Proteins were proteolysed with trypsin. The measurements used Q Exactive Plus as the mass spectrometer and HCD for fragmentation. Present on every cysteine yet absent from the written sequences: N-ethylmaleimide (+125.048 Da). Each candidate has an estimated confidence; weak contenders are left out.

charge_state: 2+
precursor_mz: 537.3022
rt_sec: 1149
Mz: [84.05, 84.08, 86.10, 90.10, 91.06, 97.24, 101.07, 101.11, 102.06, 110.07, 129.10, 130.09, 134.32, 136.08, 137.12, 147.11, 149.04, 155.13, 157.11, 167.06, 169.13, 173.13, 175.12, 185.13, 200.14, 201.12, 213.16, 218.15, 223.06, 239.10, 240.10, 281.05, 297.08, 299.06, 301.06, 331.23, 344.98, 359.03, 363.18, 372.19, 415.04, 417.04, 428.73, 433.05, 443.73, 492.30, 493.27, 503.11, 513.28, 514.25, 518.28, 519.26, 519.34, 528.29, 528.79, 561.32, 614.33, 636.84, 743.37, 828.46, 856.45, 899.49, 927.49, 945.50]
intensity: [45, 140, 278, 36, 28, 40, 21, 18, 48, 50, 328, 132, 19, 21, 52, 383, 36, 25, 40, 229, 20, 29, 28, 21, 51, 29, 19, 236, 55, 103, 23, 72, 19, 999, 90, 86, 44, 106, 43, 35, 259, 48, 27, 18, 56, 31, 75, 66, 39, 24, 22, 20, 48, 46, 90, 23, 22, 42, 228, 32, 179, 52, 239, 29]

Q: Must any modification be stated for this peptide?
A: No, none to report.

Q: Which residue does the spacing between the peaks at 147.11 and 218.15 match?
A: The gap amounts to 71.04; the matching residue is alanine (A) at residue mass 71.04.

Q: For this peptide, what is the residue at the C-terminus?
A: K (lysine).

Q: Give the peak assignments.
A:
* 84.05 = imm(E-H2O)
* 84.08 = imm(K-NH3)
* 86.10 = imm(L/I)
* 101.07 = imm(Q)
* 101.11 = imm(K)
* 102.06 = imm(E)
* 129.10 = y1-H2O
* 130.09 = y1-NH3
* 147.11 = y1
* 200.14 = y2-H2O
* 201.12 = y2-NH3
* 218.15 = y2
* 331.23 = y3
* 363.18 = b6-H2O^2
* 372.19 = b6^2
* 428.73 = b7^2
* 513.28 = b4
* 528.79 = precursor-NH3^2
* 561.32 = y5
* 614.33 = b5
* 743.37 = b6
* 828.46 = a7
* 856.45 = b7
* 899.49 = a8
* 927.49 = b8

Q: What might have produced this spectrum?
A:
  RQVETELAK (0.99)